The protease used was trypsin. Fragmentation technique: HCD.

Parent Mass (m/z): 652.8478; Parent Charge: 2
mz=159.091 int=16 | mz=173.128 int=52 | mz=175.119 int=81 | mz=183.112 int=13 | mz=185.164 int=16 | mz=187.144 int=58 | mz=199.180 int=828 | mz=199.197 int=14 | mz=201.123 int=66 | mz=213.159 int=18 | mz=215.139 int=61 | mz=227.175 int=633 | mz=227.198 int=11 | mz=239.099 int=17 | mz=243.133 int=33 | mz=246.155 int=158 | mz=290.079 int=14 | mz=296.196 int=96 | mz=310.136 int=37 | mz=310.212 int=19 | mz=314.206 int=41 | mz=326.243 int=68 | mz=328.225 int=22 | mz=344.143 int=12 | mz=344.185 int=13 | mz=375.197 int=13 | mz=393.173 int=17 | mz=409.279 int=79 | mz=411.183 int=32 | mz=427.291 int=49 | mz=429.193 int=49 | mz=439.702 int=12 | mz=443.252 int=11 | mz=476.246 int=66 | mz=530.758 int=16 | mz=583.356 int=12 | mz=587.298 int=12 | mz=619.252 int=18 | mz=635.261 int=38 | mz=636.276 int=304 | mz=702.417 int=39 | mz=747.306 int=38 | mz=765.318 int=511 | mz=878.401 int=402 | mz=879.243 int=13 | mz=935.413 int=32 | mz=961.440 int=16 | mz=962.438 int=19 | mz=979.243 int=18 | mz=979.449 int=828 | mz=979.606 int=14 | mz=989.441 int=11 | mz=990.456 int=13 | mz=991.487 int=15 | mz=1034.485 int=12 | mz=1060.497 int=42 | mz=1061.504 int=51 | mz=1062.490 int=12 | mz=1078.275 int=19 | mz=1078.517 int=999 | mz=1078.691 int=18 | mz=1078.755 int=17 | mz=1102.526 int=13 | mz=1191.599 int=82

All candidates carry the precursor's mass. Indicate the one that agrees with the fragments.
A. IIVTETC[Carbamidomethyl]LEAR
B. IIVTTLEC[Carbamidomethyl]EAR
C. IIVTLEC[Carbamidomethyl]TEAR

IIVTLEC[Carbamidomethyl]TEAR, candidate C. Matched b and y ion counts: 11 for A, 11 for B and 14 for C.

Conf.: secure
Fragment assignments: 173.128 [int. VT-CO], 175.119 [y1], 183.112 [int. VT-H2O], 185.164 [int. IV-CO], 187.144 [int. TL-CO], 199.180 [a2], 201.123 [int. VT], 213.159 [int. IV], 215.139 [int. TL], 227.175 [b2], 243.133 [int. LE], 246.155 [y2], 290.079 [int. EC[Carbamidomethyl]], 296.196 [int. IVT-H2O], 314.206 [int. IVT], 326.243 [b3], 375.197 [y3], 409.279 [b4-H2O], 427.291 [b4], 439.702 [y7++], 443.252 [int. VTLE], 476.246 [y4], 530.758 [y9-H2O++], 587.298 [y10-H2O++], 619.252 [y5-NH3], 636.276 [y5], 747.306 [y6-H2O], 765.318 [y6], 878.401 [y7], 961.440 [y8-H2O], 962.438 [y8-H2O isotope], 979.449 [y8], 1060.497 [y9-H2O], 1061.504 [y9-H2O isotope], 1078.517 [y9], 1191.599 [y10]